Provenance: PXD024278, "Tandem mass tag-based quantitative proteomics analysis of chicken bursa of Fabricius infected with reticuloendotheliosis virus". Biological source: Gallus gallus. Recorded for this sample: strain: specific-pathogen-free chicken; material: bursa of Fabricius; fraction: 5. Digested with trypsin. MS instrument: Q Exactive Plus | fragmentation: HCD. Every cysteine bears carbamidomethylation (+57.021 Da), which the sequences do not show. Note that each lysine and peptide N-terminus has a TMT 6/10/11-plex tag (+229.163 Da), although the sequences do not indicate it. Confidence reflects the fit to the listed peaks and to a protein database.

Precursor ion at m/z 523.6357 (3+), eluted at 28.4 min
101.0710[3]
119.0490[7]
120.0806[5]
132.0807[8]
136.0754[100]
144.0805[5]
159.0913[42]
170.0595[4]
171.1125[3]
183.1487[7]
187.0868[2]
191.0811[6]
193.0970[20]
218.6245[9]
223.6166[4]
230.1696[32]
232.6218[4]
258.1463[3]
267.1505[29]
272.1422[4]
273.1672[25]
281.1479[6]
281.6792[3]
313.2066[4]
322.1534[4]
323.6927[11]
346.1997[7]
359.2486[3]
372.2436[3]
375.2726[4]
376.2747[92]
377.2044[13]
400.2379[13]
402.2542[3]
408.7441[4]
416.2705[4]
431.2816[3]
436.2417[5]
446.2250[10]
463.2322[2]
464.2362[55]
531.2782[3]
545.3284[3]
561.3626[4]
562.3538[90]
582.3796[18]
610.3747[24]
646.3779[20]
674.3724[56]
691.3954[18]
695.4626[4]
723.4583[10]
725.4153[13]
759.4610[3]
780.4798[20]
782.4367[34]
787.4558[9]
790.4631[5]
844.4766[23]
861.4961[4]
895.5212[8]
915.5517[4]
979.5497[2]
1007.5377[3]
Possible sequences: {"M(ox)SPILGYWK": "confident"}
PTMs: oxidation on M1 | Molecular formula: C69[13C]8H119N13[15N]2O17S | Calculated monoisotopic mass: 1567.8838 Da | Precursor mass error: +0.9 ppm | Share of listed intensity explained: 75% | Bonds covered: 7 of 8 | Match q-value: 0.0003 | From protein: Glutathione S-transferase class-mu 26 kDa isozyme (P08515) | Protein positions: 1-9 | Order not fixed by the main ion series: P3-I4
Labelled peaks:
- imm(Y), 136.0754
- y1, 376.2747
- y2, 562.3538
- b4, 674.3724
- b2, 464.2362
- imm(W), 159.0913
- y4, 782.4367
- intact tag, 230.1696
- y2-17(2+), 273.1672
- b4-64, 610.3747
- b6, 844.4766
- a4, 646.3779
- b6-64, 780.4798
- b2-64, 400.2379
- y3, 725.4153
- b1, 377.2044
- b5-64, 723.4583
- b2-18, 446.2250
- b5, 787.4558
- y5, 895.5212
- a2, 436.2417
- y2-17, 545.3284
- a5, 759.4610
- internal LG, 171.1125
- b7, 1007.5377
- y2(2+), 281.6792
- y1-17, 359.2486
- a7, 979.5497